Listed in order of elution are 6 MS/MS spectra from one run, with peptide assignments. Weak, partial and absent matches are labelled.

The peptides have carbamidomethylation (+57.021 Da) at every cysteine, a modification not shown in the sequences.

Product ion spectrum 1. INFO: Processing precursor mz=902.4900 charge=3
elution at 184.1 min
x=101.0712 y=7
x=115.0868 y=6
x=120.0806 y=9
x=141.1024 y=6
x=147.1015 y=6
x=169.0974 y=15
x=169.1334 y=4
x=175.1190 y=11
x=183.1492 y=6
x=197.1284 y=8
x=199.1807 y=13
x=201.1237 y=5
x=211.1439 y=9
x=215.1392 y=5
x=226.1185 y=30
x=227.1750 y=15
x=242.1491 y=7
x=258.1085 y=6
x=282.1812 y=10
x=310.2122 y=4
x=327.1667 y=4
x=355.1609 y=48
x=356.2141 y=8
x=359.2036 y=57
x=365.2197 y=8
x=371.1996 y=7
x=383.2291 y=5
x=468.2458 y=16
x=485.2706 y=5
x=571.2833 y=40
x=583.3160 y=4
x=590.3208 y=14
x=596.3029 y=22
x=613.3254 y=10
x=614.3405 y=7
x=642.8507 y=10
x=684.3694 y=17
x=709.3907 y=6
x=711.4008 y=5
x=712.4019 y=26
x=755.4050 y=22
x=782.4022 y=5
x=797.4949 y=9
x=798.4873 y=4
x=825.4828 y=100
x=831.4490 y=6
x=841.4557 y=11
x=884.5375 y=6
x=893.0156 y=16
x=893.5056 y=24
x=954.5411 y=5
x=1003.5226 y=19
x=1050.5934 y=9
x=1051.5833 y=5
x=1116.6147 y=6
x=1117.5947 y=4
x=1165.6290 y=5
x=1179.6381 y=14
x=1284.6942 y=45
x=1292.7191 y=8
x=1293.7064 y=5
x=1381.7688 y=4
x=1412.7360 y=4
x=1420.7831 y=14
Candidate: RVDIEVLPQELQPALTFALPDPSR at M+1 (prob. 90%)
Theoretical neutral mass: 2703.4596 Da
Intensity explained: 75%
Identified fragments: 175.1190 y1 +R | 359.2036 y3 +PS | 571.2833 y5 +PD | 684.3694 y6 +L | 755.4050 y7 +A | 1003.5226 y9 +TF | 1116.6147 y10 +L | 1284.6942 y12 +PA | 642.8507 y12++ | 371.1996 b3 +RVD | 613.3254 b5 +IE | 712.4019 b6 +V | 825.4828 b7 +L | 1050.5934 b9 +PQ | 1179.6381 b10 +E | 590.3208 b10++ | 1292.7191 b11 +L | 1420.7831 b12 +Q | 120.0806 b2-NH3++ | 596.3029 b5-NH3 | 141.1024 PA-CO internal | 169.0974 PA internal | 183.1492 LP-CO internal | 197.1284 LT-H2O internal | 211.1439 LP internal | 215.1392 LT internal | 226.1185 PQ internal | 242.1491 LQ internal | 258.1085 QE internal | 282.1812 PAL internal | 310.2122 VLP internal | 355.1609 PQE internal | 383.2291 PALT internal | 468.2458 LPQE internal | 101.0712 imm. Q

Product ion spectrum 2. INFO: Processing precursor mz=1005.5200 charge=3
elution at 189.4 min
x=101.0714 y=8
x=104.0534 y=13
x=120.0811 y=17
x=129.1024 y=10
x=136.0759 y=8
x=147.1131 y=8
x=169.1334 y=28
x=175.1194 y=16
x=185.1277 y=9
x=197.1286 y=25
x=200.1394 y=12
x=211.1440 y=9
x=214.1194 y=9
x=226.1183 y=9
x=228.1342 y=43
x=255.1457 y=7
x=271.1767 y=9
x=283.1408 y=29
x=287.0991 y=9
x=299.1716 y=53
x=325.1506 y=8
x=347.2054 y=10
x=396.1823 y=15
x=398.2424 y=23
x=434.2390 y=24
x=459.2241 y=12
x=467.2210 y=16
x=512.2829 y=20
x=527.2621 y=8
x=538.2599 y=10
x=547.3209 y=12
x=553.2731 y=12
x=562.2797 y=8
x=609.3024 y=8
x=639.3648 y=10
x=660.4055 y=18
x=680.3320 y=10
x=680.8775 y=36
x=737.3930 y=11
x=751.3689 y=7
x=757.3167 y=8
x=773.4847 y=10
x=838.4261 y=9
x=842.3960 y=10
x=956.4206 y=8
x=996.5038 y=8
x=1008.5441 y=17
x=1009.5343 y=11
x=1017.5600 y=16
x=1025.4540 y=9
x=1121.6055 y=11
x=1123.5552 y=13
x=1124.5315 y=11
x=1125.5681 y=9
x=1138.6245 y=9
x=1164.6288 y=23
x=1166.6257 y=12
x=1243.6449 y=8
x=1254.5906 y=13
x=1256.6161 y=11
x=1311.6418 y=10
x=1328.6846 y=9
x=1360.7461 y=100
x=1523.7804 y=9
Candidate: NLAVNPQGGNTGMVGGSVPVFDEIILSTAR at M+1 (prob. 90%)
Theoretical neutral mass: 3012.5339 Da
Intensity explained: 65%
Identified fragments: 175.1194 y1 +R | 347.2054 y3 +TA | 434.2390 y4 +S | 547.3209 y5 +L | 660.4055 y6 +I | 773.4847 y7 +I | 1017.5600 y9 +DE | 1164.6288 y10 +F | 1360.7461 y12 +PV | 680.8775 y12++ | 228.1342 b2 +NL | 299.1716 b3 +A | 398.2424 b4 +V | 512.2829 b5 +N | 737.3930 b7 +PQ | 1123.5552 b12 | 1254.5906 b13 +M | 200.1394 a2 | 271.1767 a3 | 169.1334 VP-CO internal | 185.1277 LA internal | 197.1286 VP internal | 214.1194 VN internal | 226.1183 PQ internal | 283.1408 PQG internal | 459.2241 PVFD internal | 101.0714 imm. Q | 104.0534 imm. M | 120.0811 imm. F

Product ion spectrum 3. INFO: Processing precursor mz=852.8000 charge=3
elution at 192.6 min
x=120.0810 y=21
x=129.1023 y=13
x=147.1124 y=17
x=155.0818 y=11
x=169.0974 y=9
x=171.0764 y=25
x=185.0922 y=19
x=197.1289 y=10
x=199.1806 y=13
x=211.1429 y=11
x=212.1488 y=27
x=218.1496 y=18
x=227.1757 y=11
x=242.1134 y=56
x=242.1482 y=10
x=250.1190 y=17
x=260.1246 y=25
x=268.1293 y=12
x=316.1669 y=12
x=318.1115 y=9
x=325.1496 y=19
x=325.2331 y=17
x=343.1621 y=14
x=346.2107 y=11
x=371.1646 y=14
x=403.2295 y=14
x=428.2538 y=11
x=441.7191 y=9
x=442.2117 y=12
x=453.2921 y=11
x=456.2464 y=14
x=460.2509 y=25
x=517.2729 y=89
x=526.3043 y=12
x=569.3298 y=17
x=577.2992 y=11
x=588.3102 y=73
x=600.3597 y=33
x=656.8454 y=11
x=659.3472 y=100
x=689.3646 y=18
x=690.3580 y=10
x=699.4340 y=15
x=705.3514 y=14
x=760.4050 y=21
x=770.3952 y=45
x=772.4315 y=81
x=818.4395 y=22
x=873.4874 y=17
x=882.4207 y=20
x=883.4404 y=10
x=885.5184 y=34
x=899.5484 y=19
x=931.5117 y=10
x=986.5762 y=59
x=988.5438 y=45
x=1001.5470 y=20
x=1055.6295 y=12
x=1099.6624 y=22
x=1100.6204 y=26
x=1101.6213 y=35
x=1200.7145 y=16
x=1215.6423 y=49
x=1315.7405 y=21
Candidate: APFPLYALQVDPSTGLLIAAGGGGAAK at M+1 (prob. 90%)
Theoretical neutral mass: 2554.3795 Da
Intensity explained: 56%
Identified fragments: 147.1124 y1 +K | 218.1496 y2 +A | 346.2107 y4 +GA | 403.2295 y5 +G | 460.2509 y6 +G | 517.2729 y7 +G | 588.3102 y8 +A | 659.3472 y9 +A | 772.4315 y10 +I | 885.5184 y11 +L | 1055.6295 y13 +GL | 169.0974 b2 +AP | 316.1669 b3 +F | 526.3043 b5 +PL | 689.3646 b6 +Y | 760.4050 b7 +A | 873.4874 b8 +L | 1001.5470 b9 +Q | 1100.6204 b10 +V | 1215.6423 b11 +D | 129.1023 y1-H2O | 185.0922 PS internal | 199.1806 LL-CO internal | 211.1429 PL internal | 227.1757 LL internal | 242.1482 LQ internal | 343.1621 QVD internal | 456.2464 LQVD internal | 569.3298 PSTGLL internal | 120.0810 imm. F | 1101.6213 b10 M+1

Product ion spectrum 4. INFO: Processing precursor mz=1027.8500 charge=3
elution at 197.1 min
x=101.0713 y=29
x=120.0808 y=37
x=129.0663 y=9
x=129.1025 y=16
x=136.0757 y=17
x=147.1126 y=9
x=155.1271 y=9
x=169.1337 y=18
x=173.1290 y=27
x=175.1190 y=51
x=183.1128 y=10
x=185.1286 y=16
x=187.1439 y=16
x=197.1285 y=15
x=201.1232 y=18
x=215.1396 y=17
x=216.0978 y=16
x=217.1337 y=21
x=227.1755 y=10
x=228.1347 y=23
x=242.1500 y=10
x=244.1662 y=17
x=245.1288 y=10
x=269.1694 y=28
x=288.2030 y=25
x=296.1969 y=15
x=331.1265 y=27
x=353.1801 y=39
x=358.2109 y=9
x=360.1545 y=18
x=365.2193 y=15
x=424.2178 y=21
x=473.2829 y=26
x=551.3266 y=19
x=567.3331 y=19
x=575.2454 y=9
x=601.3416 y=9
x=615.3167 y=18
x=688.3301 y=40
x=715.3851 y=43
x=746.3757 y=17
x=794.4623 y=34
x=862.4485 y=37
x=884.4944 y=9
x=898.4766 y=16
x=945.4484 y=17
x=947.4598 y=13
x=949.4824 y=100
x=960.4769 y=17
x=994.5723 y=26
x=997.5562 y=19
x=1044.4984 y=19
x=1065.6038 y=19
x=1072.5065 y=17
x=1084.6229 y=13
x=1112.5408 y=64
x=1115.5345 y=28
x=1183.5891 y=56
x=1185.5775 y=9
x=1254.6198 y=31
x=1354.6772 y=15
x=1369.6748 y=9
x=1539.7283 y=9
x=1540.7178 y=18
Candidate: TNDPFIQEVALVTLGNNAAYSFNQNAIR at M+1 (prob. 50%); else TNDPFIQEVALVTLGNN(+0.98)AAYSFNQNAIR (prob. 20%); else TNDPFIQEVALVTLGN(+0.98)NAAYSFNQNAIR (prob. 20%)
Identified fragments (first sequence): 175.1190 y1 +R | 288.2030 y2 +I | 473.2829 y4 +NA | 601.3416 y5 +Q | 715.3851 y6 +N | 862.4485 y7 +F | 949.4824 y8 +S | 1112.5408 y9 +Y | 1183.5891 y10 +A | 1254.6198 y11 +A | 1539.7283 y14 +GNN | 216.0978 b2 +TN | 331.1265 b3 +D | 575.2454 b5 +PF | 688.3301 b6 +I | 1044.4984 b9 +QEV | 1115.5345 b10 +A | 173.1290 VT-CO internal | 183.1128 VT-H2O internal | 185.1286 AL internal | 187.1439 TL-CO internal | 197.1285 TL-H2O internal | 201.1232 VT internal | 215.1396 TL internal | 217.1337 PF-CO internal | 242.1500 IQ internal | 245.1288 PF internal | 358.2109 PFI internal | 360.1545 DPF internal | 615.3167 PFIQE internal | 101.0713 imm. Q | 120.0808 imm. F | 136.0757 imm. Y

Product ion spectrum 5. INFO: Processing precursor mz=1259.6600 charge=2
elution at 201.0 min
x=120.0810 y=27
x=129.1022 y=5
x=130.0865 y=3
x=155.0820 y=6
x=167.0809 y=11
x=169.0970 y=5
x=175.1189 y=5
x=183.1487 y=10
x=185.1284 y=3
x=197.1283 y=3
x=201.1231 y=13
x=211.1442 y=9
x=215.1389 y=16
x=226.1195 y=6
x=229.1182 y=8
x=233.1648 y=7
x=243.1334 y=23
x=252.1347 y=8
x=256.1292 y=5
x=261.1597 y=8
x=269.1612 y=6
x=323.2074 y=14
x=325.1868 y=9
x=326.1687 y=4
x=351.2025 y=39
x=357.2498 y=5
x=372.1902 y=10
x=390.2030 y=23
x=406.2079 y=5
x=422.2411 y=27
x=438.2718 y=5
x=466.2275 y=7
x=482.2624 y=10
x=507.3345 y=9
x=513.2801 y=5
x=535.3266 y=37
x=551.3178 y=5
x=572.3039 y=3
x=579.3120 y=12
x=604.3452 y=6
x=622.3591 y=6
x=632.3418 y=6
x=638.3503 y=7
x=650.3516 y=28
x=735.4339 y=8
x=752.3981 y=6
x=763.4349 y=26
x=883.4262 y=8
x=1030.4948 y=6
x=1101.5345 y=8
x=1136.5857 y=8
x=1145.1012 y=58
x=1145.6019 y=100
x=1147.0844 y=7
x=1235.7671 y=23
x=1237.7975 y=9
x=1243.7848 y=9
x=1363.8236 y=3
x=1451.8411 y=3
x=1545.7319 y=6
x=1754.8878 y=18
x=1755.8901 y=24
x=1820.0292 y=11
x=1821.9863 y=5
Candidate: DLPPGVALPLESNLAFMNGVSFTK at M+1 (prob. 90%)
Theoretical neutral mass: 2516.2985 Da
Intensity explained: 64%
Identified fragments: 482.2624 y4 | 638.3503 y6 +GV | 752.3981 y7 +N | 883.4262 y8 +M | 1030.4948 y9 +F | 1101.5345 y10 +A | 1754.8878 y16 | 1145.1012 y22++ | 229.1182 b2 +DL | 326.1687 b3 +P | 579.3120 b6 +PGV | 650.3516 b7 +A | 763.4349 b8 +L | 129.1022 y1-H2O | 130.0865 y1-NH3 | 1136.5857 y22-NH3++ | 632.3418 b7-H2O | 201.1231 a2 | 551.3178 a6 | 622.3591 a7 | 252.1347 PPG internal | 325.1868 PGVA internal | 351.2025 PPGV internal | 422.2411 PPGVA internal | 438.2718 PGVAL internal | 535.3266 PPGVAL internal | 120.0810 imm. F | 1145.6019 y22++ M+1 | 1755.8901 y16 M+1

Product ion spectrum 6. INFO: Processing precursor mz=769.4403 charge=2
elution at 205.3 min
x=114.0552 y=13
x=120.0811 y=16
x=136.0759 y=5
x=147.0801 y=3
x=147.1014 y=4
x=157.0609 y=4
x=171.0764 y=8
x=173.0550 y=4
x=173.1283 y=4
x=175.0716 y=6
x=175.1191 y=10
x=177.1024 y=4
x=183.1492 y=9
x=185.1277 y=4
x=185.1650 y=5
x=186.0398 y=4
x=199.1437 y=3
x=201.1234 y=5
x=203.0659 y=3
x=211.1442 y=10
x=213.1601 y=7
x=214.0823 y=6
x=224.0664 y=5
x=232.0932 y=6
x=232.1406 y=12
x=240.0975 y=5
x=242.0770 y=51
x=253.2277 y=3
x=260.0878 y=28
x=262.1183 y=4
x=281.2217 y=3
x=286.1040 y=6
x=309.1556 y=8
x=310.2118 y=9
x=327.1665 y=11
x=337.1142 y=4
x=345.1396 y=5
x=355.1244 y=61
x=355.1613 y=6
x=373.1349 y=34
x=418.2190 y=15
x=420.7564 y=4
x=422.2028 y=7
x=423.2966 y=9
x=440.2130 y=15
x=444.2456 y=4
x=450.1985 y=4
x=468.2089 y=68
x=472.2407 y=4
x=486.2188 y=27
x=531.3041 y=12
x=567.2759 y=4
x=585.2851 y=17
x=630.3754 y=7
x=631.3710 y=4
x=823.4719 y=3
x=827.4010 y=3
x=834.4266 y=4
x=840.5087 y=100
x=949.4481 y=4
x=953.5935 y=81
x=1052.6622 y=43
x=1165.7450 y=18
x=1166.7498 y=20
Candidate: (+43.01)-AGNSLVLPIVLWGR (prob. 99%)
Theoretical neutral mass: 1536.8776 Da
Error: -7.5 ppm
Intensity explained: 39%
Identified fragments: 175.1191 y1 +R | 232.1406 y2 +G | 418.2190 y3 +W | 531.3041 y4 +L | 630.3754 y5 +V | 840.5087 y7 +PI | 420.7564 y7++ | 953.5935 y8 +L | 1052.6622 y9 +V | 1165.7450 y10 +L | 310.2118 VLP internal | 423.2966 LVLP internal | 1166.7498 y10 M+1

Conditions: The sample derives from Homo sapiens. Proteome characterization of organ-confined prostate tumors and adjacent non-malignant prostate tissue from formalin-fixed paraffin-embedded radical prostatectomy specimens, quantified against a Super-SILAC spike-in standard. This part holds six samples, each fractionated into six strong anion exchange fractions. Experimental condition: material: prostate tissue, FFPE radical prostatectomy; method: Super-SILAC spike-in standard, Q Exactive; extract: whole cell protein extract, FASP digest, SAX fractionation. The proteins were cleaved with trypsin. Fragmentation: HCD.